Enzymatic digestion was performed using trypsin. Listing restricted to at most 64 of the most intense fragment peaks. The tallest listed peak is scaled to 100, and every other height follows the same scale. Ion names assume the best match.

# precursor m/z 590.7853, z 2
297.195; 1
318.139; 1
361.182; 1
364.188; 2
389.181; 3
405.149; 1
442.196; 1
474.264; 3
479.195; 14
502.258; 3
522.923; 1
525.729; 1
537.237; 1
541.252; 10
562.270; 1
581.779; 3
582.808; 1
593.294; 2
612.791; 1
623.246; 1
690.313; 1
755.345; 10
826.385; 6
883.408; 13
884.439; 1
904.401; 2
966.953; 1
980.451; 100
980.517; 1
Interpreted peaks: y4 (479.195), y6 (755.345), y7 (826.385), y8 (883.408), y8²⁺ (442.196), y9 (980.451), y10²⁺ (541.252), y3-NH3 (405.149), p-H2O²⁺ (581.779), PGAY internal (389.181), PGAYL internal (502.258)
Proposed sequence: VTPGAYLGSC[+57.0215]R
Probability: 99%
Chemical formula: C50H81N15O16S
Calculated mass: 1179.5706 Da
Intensity explained: 87%
Backbone bonds with an ion: 6 of 10
Measured neutral mass: 1179.556 Da